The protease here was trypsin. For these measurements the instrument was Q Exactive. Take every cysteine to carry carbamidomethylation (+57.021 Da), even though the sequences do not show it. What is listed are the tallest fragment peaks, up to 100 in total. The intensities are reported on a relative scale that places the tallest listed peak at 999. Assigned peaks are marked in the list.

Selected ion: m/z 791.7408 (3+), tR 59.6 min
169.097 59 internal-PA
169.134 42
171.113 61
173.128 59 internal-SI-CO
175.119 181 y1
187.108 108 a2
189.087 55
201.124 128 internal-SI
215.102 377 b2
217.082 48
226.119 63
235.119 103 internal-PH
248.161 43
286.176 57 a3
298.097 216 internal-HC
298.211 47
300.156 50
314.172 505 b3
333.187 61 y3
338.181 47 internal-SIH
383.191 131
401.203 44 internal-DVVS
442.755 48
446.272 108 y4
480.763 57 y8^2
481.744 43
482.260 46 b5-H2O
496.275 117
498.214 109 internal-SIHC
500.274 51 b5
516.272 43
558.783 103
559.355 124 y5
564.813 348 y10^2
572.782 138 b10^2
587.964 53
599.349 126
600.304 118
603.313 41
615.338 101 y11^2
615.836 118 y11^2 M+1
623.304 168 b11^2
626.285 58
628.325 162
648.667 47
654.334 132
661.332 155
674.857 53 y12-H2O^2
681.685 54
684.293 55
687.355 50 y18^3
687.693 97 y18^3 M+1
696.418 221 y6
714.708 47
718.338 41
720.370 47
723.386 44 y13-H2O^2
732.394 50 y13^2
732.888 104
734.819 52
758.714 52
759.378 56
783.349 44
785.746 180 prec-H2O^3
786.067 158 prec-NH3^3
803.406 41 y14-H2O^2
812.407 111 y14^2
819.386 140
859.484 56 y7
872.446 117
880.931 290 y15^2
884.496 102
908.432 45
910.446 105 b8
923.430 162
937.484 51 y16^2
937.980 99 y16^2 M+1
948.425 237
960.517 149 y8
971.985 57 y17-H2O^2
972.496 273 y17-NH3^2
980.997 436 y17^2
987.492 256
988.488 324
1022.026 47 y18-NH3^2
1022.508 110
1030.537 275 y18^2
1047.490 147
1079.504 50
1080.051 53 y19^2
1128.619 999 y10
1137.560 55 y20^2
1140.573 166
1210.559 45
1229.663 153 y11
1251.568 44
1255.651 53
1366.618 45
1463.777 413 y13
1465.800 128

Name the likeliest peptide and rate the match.
VDVVSIHCPHTPATYHLLSAR (0.99)